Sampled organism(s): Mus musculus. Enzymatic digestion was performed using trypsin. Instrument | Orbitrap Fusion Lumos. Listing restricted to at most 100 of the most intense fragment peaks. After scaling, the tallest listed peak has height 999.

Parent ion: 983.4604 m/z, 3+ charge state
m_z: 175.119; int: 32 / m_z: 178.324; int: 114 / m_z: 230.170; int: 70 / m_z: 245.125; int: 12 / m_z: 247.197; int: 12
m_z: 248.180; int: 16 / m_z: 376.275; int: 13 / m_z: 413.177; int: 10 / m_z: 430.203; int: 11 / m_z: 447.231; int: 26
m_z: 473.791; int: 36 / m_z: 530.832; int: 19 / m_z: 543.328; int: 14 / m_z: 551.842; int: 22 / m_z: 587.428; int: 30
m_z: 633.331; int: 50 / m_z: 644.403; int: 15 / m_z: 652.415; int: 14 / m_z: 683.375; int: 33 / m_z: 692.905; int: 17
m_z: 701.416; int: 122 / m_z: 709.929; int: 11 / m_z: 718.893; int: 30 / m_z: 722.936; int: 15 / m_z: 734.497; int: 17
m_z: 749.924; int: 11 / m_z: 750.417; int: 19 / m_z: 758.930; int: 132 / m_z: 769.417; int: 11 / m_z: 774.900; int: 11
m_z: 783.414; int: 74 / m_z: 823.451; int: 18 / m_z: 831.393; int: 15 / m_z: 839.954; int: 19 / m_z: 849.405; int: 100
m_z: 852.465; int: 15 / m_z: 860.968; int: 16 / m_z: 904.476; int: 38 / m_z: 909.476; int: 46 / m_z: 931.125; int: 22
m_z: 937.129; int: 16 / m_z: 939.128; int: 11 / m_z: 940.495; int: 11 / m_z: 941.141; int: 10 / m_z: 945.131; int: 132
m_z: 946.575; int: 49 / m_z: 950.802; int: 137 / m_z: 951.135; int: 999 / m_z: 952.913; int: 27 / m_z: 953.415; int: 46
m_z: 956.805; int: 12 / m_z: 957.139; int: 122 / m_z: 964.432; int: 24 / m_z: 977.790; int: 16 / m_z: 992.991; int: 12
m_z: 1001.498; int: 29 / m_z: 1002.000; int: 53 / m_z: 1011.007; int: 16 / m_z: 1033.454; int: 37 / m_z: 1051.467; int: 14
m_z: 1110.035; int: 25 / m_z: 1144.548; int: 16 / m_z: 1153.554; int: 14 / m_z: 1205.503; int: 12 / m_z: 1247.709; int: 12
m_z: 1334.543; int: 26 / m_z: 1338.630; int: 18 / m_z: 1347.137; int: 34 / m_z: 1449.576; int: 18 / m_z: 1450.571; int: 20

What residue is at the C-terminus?
Arginine, R.

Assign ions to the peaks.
[(175.12, "y1 +R"), (447.23, "y4 +GQS"), (633.33, "y6 +SV"), (849.41, "y8 +SE"), (964.43, "y9 +D"), (587.43, "b1 +(+229.16)-K(+229.16)"), (734.50, "b2 +F"), (946.58, "b4 +PD"), (473.79, "b4++"), (551.84, "b5++ +R"), (701.42, "b8++ +LAD"), (758.93, "b9++ +D"), (823.45, "b10++ +E"), (909.48, "b12++ +GD"), (245.13, "y2-NH3"), (430.20, "y4-NH3"), (831.39, "y8-H2O"), (1033.45, "y10-H3PO4"), (1205.50, "y12-H3PO4"), (1334.54, "y13-H3PO4"), (1449.58, "y14-H3PO4"), (952.91, "y18-H3PO4++"), (543.33, "b5-NH3++"), (692.91, "b8-NH3++"), (749.92, "b9-H2O++"), (750.42, "b9-NH3++"), (1001.50, "b14-H3PO4++"), (1338.63, "b21-H3PO4++"), (950.80, "p-H3PO4+++"), (977.79, "p-NH3+++"), (230.17, "cleaved tag"), (953.42, "y18-H3PO4++ M+1"), (1002.00, "b14-H3PO4++ M+1"), (1450.57, "y14-H3PO4 M+1")]

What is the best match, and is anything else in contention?
(+229.16)-K(+229.16)FPDRLADDEGDS(+79.97)DSESVGQSR (prob. 0.99)